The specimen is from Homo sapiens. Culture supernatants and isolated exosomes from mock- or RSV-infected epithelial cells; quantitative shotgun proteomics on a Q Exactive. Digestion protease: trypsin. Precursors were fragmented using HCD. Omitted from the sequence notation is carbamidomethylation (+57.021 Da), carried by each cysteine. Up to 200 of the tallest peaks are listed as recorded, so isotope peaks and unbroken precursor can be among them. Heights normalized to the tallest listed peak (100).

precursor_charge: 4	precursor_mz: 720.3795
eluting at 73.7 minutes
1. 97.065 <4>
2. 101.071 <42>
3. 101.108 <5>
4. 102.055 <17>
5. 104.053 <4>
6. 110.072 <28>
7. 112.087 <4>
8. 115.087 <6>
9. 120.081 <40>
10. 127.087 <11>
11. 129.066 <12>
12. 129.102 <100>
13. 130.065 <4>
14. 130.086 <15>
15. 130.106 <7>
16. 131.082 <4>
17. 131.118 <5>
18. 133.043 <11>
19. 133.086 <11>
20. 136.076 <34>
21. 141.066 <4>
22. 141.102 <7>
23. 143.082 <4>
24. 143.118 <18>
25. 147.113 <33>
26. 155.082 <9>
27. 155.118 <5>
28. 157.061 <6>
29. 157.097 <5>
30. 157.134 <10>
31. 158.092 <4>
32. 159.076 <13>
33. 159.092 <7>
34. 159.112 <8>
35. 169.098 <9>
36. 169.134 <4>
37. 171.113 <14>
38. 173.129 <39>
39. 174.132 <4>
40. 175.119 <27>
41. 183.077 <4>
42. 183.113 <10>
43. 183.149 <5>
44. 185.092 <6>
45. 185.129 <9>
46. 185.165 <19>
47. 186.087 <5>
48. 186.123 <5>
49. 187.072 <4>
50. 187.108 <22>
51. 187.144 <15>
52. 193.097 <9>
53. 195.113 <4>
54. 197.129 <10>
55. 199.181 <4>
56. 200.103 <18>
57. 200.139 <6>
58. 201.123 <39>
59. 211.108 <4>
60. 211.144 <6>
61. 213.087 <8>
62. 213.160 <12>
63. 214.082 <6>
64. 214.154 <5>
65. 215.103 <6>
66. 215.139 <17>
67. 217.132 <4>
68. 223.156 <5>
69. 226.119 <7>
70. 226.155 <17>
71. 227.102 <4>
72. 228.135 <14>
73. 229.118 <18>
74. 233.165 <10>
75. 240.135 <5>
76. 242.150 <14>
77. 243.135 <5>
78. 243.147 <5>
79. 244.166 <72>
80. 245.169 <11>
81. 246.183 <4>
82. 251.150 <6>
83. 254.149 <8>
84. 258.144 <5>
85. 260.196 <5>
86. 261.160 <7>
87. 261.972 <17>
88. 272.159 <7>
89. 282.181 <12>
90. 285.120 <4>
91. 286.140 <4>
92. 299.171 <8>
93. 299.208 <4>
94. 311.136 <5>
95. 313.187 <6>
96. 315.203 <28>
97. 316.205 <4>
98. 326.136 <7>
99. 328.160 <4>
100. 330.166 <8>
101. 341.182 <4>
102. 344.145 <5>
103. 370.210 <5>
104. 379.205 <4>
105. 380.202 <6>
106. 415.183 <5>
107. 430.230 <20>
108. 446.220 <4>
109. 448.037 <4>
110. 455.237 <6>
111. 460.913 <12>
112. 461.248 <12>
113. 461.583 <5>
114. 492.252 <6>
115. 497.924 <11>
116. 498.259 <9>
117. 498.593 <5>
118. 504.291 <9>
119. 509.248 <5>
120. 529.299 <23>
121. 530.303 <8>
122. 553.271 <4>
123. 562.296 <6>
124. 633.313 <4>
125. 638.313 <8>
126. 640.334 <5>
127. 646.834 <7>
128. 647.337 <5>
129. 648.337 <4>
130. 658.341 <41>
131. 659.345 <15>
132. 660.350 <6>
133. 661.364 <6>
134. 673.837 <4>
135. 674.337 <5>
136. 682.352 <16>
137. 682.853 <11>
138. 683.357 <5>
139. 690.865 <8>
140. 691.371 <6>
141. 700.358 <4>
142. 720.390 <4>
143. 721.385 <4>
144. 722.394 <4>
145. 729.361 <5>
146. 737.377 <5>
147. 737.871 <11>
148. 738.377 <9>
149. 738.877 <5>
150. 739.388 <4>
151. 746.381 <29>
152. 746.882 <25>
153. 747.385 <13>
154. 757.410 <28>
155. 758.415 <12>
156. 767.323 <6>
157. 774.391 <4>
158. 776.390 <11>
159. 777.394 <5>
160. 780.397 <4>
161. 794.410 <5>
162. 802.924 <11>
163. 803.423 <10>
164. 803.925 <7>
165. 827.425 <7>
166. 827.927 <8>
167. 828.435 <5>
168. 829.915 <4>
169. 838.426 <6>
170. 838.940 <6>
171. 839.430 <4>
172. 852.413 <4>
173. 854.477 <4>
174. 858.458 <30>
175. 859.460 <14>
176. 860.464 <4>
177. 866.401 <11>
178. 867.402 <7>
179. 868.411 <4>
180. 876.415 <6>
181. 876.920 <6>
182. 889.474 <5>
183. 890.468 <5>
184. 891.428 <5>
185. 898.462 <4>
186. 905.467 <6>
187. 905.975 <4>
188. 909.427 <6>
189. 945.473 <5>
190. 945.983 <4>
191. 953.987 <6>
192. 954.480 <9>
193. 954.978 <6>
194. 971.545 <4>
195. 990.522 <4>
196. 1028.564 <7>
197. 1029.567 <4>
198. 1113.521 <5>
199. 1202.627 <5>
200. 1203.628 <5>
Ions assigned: 147.113 -> y1; 244.166 -> y2; 315.203 -> y3; 430.230 -> y4; 529.299 -> y5; 658.341 -> y6; 757.410 -> y7; 379.205 -> y7(2+); 858.458 -> y8; 971.545 -> y9; 1028.564 -> y10; 1202.627 -> y12; 243.147 -> b2; 380.202 -> b3; 509.248 -> b4; 866.401 -> b7; 646.834 -> b11(2+); 682.352 -> b12(2+); 455.237 -> b12(3+); 746.381 -> b13(2+); 497.924 -> b13(3+); 802.924 -> b14(2+); 953.987 -> b18(2+); 129.102 -> y1-18; 130.086 -> y1-17; 226.155 -> y2-18; 640.334 -> y6-18; 226.119 -> b2-17; 311.136 -> b5-17(2+); 673.837 -> b12-17(2+); 737.377 -> b13-18(2+); 737.871 -> b13-17(2+); 794.410 -> b14-17(2+); 945.473 -> b18-17(2+); 101.108 -> a1; 240.135 -> internal SGL-18; 254.149 -> internal IAS-18; 258.144 -> internal SGL; 272.159 -> internal IAS; 286.140 -> internal VDA; 299.171 -> internal GLQ; 299.208 -> internal KGL; 313.187 -> internal LQA; 326.136 -> internal EVD-18; 328.160 -> internal QAQ; 330.166 -> internal TVE; 344.145 -> internal EVD; 370.210 -> internal GLQA; 415.183 -> internal EVDA; 101.071 -> immonium Q; 102.055 -> immonium E; 110.072 -> immonium H; 130.106 -> y1-18 isotope; 245.169 -> y2 isotope; 316.205 -> y3 isotope; 498.259 -> b13(3+) isotope; 498.593 -> b13(3+) 2nd isotope; 530.303 -> y5 isotope; 647.337 -> b11(2+) isotope; 659.345 -> y6 isotope; 660.350 -> y6 2nd isotope; 674.337 -> b12-17(2+) isotope; 682.853 -> b12(2+) isotope; 683.357 -> b12(2+) 2nd isotope; 738.377 -> b13-17(2+) isotope; 738.877 -> b13-17(2+) 2nd isotope; 746.882 -> b13(2+) isotope; 747.385 -> b13(2+) 2nd isotope; 758.415 -> y7 isotope; 803.423 -> b14(2+) isotope; 803.925 -> b14(2+) 2nd isotope; 859.460 -> y8 isotope; 860.464 -> y8 2nd isotope; 867.402 -> b7 isotope; 868.411 -> b7 2nd isotope; 945.983 -> b18-17(2+) isotope; 954.480 -> b18(2+) isotope; 954.978 -> b18(2+) 2nd isotope; 1029.567 -> y10 isotope; 1203.628 -> y12 isotope
Best match: KNHEEEVKGLQAQIASSGLTVEVDAPK at M+1
Conf.: 90%
Share of listed intensity explained: 50%
Bonds covered: 19 of 26
Protein's organism: Homo sapiens
Observed mass: 2877.489 Da (M+1 peak)
Stretches of unproven order: K1-N2, E5-V7, K8-Q11